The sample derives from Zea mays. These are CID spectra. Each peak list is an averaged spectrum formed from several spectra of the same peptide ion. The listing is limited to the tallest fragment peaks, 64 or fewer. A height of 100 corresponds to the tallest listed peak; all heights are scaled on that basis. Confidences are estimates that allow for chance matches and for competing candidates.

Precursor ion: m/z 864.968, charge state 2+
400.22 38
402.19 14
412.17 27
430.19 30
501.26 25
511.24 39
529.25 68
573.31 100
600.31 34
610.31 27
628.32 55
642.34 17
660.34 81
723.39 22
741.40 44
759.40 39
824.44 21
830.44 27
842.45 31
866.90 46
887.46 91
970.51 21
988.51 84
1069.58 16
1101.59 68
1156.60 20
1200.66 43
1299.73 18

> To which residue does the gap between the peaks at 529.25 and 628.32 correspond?
Measured gap 99.07 versus residue mass 99.07: a match to valine (V).

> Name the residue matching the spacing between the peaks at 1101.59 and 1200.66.
The separation is 99.07, consistent with valine (V) at residue mass 99.07.

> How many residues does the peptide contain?
It contains 18 residues.

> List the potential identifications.
EGGSVVVLTGAVSPPGFR (confidence 99%)

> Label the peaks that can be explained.
a5 (402.19); b5-H2O (412.17); b5 (430.19); a6 (501.26); b6-H2O (511.24); b6 (529.25); y5 (573.31); b7-H2O (610.31); b7 (628.32); y6 (660.34); b8-H2O (723.39); b8 (741.40); y7 (759.40); b9-H2O (824.44); y8 (830.44); b9 (842.45); y9 (887.46); b11 (970.51); y10 (988.51); b12 (1069.58); y11 (1101.59); b13 (1156.60); y12 (1200.66); y13 (1299.73)

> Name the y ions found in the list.
y5, y6, y7, y8, y9, y10, y11, y12 and y13.

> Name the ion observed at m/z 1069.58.
m/z 1069.58 is due to b12, that is, the first 12 residues (EGGSVVVLTGAV), charge 1+.

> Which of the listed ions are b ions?
b5, b6, b7, b8, b9, b11, b12 and b13.